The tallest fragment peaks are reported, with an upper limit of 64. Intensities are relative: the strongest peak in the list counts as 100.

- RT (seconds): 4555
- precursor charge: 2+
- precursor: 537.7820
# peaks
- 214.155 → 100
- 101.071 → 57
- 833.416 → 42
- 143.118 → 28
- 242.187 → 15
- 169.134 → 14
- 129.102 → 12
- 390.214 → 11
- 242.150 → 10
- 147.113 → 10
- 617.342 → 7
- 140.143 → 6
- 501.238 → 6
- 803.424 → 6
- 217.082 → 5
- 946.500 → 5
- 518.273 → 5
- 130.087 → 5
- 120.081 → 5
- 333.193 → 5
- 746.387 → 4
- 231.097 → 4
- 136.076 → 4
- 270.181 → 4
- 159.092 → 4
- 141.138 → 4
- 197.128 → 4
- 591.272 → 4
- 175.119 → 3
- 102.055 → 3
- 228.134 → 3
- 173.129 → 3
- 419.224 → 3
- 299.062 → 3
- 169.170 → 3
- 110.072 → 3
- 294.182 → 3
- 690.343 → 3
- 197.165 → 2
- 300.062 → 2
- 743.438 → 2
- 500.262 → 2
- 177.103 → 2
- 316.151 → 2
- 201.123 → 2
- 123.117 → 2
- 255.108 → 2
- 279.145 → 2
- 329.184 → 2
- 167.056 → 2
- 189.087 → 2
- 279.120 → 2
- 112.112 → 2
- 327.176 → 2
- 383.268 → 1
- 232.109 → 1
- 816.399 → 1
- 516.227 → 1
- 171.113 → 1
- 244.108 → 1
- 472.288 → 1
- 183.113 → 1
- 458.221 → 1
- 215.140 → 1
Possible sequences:
#1 [Carbamidomethyl]-ALSEVQGWK	0.90
Chemical formula: C48H75N13O15 | Theoretical neutral mass: 1073.5506 Da | Intensity explained: 67% | Bond coverage: 8 of 8 | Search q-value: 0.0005 | Protein: Serpin A12 (SERPINA12, Q8IW75) | Taxon: Homo sapiens | Precursor neutral mass: 1073.549 Da
Explained peaks: y1 = 147.113, y2 = 333.193, y3 = 390.214, y4 = 518.273, y5 = 617.342, y6 = 746.387, y7 = 833.416, y8 = 946.500, b2 = 242.150, b3 = 329.184, b4 = 458.221, y1-H2O = 129.102, y1-NH3 = 130.087, y4-H2O = 500.262, a1 = 101.071, a2 = 214.155, LS-CO internal = 173.129, LS-H2O internal = 183.113, SE-CO internal = 189.087, LS internal = 201.123, SE internal = 217.082, VQ internal = 228.134, GW internal = 244.108, SEV internal = 316.151, immonium E = 102.055, immonium W = 159.092

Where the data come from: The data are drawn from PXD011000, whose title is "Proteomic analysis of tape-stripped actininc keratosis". The sample was taken from Homo sapiens. Sample conditions: material: skin stratum corneum (tape strip); clinical group: normal skin. Enzymatic digestion was performed using trypsin. The mass spectrometer used was Q Exactive, with HCD as the fragmentation method.